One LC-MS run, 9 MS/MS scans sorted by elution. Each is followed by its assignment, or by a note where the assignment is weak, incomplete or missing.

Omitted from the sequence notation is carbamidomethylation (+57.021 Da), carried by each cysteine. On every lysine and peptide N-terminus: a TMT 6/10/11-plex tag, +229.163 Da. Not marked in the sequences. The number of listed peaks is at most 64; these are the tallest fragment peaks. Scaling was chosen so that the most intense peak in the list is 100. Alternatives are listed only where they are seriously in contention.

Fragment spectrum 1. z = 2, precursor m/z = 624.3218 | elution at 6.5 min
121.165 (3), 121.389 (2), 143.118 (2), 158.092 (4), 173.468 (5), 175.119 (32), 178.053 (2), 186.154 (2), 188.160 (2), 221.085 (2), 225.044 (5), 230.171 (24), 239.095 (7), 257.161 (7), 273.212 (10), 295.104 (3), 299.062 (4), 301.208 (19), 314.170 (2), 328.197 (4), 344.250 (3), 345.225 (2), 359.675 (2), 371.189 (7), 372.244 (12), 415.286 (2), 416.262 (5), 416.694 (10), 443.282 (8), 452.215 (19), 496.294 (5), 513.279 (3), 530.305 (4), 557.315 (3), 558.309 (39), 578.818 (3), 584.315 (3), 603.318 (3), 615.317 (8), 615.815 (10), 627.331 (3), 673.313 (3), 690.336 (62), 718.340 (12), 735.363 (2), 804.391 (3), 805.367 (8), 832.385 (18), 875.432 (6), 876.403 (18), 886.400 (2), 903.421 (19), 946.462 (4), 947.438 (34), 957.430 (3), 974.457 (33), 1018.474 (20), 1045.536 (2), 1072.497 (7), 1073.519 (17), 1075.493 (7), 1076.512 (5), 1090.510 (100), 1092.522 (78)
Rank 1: AAADCNAAVR
Reliability: 99%
Close rivals: none found
Intensity explained: 58%
Measured neutral mass: 1246.629 Da
Cleavage: one end was not made by the enzyme
Peak assignments:
- y1, 175.119
- y3, 345.225
- y4, 416.262
- y5, 530.305
- y6, 690.336
- y7, 805.367
- y8, 876.403
- y9, 947.438
- b1, 301.208
- b2, 372.244
- b3, 443.282
- b4, 558.309
- b5, 718.340
- b6, 832.385
- b7, 903.421
- b8, 974.457
- b9, 1073.519
- y1-NH3, 158.092
- y2-NH3, 257.161
- y3-NH3, 328.197
- y5-NH3, 513.279
- y6-NH3, 673.313
- b7-NH3, 886.400
- b8-NH3, 957.430
- a1, 273.212
- a2, 344.250
- a3, 415.286
- a6, 804.391
- a7, 875.432
- a8, 946.462
- a9, 1045.536
- parent-H2O++, 615.317
- parent-NH3++, 615.815
- whole tag, 230.171

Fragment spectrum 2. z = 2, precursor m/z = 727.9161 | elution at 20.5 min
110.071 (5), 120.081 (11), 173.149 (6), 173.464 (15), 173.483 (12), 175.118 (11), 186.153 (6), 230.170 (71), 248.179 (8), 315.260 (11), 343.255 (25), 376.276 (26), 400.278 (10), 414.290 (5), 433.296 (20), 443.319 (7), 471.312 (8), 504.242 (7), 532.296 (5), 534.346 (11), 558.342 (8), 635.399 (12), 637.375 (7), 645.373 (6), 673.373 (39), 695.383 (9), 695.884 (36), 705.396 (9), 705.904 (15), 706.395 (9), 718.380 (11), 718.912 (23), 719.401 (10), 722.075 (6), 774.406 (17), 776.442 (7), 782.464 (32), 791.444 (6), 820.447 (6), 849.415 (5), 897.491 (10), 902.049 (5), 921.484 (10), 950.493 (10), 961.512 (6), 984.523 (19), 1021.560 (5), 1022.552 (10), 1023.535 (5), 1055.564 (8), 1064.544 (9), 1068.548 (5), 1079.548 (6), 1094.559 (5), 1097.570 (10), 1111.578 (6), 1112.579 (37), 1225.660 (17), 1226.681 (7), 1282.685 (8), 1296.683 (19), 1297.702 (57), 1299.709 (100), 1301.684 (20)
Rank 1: LGASDFTTGK
Reliability: 99%
Close rivals: none found
Intensity explained: 46%
Measured neutral mass: 1453.818 Da
Cleavage: one end was not made by the enzyme
Peak assignments:
- y1, 376.276
- y2, 433.296
- y3, 534.346
- y4, 635.399
- y5, 782.464
- y6, 897.491
- y7, 984.523
- y8, 1055.564
- y9, 1112.579
- b1, 343.255
- b2, 400.278
- b3, 471.312
- b4, 558.342
- b5, 673.373
- b6, 820.447
- b7, 921.484
- b8, 1022.552
- b9, 1079.548
- y9-H2O, 1094.559
- a1, 315.260
- a3, 443.319
- parent-H2O++, 718.912
- parent-NH3++, 719.401
- immonium F, 120.081
- whole tag, 230.170

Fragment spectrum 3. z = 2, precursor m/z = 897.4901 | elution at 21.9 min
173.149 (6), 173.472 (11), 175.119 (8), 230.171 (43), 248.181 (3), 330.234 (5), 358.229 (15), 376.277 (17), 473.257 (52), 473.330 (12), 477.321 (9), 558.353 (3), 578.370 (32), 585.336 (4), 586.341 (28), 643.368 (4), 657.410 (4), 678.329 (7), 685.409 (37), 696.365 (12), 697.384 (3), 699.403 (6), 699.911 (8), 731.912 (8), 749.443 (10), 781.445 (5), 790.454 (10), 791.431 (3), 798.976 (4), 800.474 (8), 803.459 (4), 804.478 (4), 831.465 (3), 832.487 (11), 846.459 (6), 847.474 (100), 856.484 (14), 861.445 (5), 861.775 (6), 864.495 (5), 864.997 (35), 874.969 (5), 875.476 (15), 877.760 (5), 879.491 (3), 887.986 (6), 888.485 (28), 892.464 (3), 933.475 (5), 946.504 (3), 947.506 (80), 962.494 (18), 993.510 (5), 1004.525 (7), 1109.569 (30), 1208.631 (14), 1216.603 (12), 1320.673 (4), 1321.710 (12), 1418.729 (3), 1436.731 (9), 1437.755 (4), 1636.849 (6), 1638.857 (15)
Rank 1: QDIVFN(deam)GPDTTK
Reliability: 99%
Close rivals: none found
Intensity explained: 68%
Measured neutral mass: 1792.966 Da
Peak assignments:
- y1, 376.277
- y2, 477.321
- y3, 578.370
- y5, 790.454
- y6, 847.474
- y7, 962.494
- y8, 1109.569
- y9, 1208.631
- y10, 1321.710
- y11, 1436.731
- b1, 358.229
- b2, 473.257
- b3, 586.341
- b4, 685.409
- b5, 832.487
- b6, 947.506
- b7, 1004.525
- b9, 1216.603
- y11-H2O, 1418.729
- a1, 330.234
- a3, 558.353
- a4, 657.410
- a5, 804.478
- parent-H2O++, 888.485
- whole tag, 230.171

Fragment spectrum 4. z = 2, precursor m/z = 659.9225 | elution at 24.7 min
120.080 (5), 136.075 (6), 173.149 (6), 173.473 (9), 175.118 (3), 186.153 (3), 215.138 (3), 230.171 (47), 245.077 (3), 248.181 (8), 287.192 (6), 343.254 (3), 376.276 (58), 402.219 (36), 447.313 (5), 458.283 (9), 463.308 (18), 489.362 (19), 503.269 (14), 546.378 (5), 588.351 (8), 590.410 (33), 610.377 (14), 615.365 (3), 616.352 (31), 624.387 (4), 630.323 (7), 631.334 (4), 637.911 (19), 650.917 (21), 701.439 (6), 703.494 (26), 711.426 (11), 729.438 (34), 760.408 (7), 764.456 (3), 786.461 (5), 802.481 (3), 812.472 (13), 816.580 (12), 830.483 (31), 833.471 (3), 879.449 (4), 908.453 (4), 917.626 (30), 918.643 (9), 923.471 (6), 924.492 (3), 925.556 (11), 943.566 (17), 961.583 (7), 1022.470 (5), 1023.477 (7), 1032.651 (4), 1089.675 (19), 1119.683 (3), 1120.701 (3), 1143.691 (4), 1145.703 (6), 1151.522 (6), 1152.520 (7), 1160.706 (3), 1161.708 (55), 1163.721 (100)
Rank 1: GDTLLTIK
Reliability: 99%
Close rivals: none found
Intensity explained: 53%
Measured neutral mass: 1317.830 Da
Cleavage: one end was not made by the enzyme
Peak assignments:
- y1, 376.276
- y2, 489.362
- y3, 590.410
- y4, 703.494
- y5, 816.580
- y6, 917.626
- y7, 1032.651
- b1, 287.192
- b2, 402.219
- b3, 503.269
- b4, 616.352
- b5, 729.438
- b6, 830.483
- b7, 943.566
- b5-H2O, 711.426
- b6-H2O, 812.472
- b7-H2O, 925.556
- a5, 701.439
- parent-H2O++, 650.917
- internal TL, 215.138
- whole tag, 230.171

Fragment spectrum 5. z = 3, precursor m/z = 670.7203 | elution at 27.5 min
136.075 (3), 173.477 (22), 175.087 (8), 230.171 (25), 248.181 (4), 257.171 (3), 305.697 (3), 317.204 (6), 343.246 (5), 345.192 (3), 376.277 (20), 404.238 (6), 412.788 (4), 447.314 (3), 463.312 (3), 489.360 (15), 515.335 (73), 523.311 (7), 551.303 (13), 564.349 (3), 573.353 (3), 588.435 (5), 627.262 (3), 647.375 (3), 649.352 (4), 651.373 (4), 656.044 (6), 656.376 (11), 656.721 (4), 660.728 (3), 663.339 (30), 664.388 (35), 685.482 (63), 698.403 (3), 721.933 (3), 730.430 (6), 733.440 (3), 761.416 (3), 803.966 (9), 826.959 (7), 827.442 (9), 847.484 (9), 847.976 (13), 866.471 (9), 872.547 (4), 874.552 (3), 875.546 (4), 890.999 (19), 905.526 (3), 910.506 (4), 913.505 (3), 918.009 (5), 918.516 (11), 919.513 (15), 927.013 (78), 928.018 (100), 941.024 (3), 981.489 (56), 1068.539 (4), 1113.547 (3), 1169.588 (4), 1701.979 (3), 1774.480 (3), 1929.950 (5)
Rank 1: SSFLW(ox)DSTRPVLK
Reliability: 90%
Close rivals: none found
Intensity explained: 51%
Measured neutral mass: 2009.139 Da
Peak assignments:
- y1, 376.277
- y2, 489.360
- y3, 588.435
- y4, 685.482
- y4++, 343.246
- y7++, 515.335
- y10++, 730.430
- y11++, 803.966
- y12++, 847.484
- b1, 317.204
- b2, 404.238
- b3, 551.303
- b4, 664.388
- b5, 866.471
- b6, 981.489
- b7, 1068.539
- b8, 1169.588
- b9++, 663.339
- y5-NH3++, 412.788
- y6-NH3++, 463.312
- a3, 523.311
- internal STR, 345.192
- whole tag, 230.171

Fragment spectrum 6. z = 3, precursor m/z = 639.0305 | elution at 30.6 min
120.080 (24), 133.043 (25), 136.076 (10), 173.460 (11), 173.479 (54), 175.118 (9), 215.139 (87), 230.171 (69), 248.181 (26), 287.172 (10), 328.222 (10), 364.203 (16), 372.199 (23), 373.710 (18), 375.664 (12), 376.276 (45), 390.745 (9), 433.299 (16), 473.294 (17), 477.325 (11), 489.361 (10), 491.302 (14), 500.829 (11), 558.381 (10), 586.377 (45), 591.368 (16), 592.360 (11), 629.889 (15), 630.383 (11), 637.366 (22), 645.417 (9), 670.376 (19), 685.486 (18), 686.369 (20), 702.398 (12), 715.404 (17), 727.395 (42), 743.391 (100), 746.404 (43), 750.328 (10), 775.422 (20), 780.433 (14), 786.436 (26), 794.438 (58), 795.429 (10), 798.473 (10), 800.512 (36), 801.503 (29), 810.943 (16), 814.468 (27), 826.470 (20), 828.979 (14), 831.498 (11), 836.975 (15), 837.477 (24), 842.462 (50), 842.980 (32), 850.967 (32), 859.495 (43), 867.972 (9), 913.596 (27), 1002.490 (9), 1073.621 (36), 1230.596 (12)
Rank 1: AGSP(ox)GAGVCIDKLPV
Reliability: 65%
Close rivals: none found
Measured neutral mass: 1914.070 Da
Peak assignments:
- y2, 215.139
- y3, 328.222
- y4, 685.486
- y5, 800.512
- y6, 913.596
- y7, 1073.621
- b6, 686.369
- b7, 743.391
- b8, 842.462
- b9, 1002.490
- b11, 1230.596
- b12++, 794.438
- b13++, 850.967
- y11-H2O++, 670.376
- y12-NH3++, 727.395
- a8, 814.468
- internal IDK, 586.377
- internal CIDK, 746.404
- immonium C(cam), 133.043
- whole tag, 230.171

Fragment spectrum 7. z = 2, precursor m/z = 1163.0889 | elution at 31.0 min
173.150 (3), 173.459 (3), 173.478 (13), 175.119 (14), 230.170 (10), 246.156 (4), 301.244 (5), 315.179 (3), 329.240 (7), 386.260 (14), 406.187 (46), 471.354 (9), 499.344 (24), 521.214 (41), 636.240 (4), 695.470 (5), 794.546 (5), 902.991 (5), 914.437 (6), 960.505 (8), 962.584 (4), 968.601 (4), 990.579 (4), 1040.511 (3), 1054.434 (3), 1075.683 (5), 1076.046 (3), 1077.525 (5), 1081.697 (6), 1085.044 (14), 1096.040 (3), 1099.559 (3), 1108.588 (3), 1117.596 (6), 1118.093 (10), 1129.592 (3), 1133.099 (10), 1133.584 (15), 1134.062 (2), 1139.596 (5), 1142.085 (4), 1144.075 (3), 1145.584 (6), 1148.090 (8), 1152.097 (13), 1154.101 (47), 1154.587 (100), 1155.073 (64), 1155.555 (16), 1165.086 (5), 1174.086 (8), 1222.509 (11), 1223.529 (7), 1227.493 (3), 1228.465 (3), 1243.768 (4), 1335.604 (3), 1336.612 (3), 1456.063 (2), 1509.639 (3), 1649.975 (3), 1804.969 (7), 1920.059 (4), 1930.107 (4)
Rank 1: no peptide assigned
Measured neutral mass: 2324.163 Da

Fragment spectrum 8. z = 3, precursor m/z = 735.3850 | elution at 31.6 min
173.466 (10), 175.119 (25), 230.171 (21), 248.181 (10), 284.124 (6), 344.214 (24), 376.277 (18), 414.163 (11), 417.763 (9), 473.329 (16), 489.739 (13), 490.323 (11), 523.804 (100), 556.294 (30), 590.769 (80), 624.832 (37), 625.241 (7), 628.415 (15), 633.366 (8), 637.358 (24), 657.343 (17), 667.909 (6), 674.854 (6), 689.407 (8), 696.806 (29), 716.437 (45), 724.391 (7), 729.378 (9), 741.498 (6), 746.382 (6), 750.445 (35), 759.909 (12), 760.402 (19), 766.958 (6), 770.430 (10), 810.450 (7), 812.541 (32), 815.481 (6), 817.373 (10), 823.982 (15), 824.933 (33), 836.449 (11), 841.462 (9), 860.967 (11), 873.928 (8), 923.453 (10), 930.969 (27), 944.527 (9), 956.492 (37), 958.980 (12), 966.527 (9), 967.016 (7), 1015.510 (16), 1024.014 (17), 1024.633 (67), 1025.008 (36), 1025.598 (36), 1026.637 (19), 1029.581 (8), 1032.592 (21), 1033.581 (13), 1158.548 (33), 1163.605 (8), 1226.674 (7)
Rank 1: unassigned
Measured neutral mass: 2203.133 Da

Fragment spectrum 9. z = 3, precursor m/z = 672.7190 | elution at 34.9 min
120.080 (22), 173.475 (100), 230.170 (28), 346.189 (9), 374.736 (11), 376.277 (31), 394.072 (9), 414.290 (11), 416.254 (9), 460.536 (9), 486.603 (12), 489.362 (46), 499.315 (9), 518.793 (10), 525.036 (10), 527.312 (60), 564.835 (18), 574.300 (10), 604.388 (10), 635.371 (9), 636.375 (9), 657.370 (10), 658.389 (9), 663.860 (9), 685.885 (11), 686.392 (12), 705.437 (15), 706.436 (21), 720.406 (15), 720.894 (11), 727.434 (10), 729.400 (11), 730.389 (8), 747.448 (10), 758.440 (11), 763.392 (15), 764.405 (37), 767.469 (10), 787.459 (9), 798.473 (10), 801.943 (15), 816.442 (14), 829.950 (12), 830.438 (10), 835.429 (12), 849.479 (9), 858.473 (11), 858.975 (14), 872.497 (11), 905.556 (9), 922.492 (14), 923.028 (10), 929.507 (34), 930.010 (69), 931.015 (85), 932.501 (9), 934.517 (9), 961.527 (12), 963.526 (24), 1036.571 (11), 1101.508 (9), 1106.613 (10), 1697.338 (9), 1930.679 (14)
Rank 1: unidentified
Measured neutral mass: 2015.135 Da

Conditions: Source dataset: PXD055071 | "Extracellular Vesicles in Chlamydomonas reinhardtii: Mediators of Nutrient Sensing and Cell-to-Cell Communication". The material is from Chlamydomonas reinhardtii. The study examines extracellular vesicles released by the green microalga Chlamydomonas reinhardtii at different growth stages and under nitrogen depletion. EV proteomes were compared across logarithmic growth, nitrogen depletion and plateau (stationary) stage cultures, each in triplicate. The sample: material: extracellular vesicles from culture medium. Digest: trypsin. Acquisition: HCD on Orbitrap Fusion.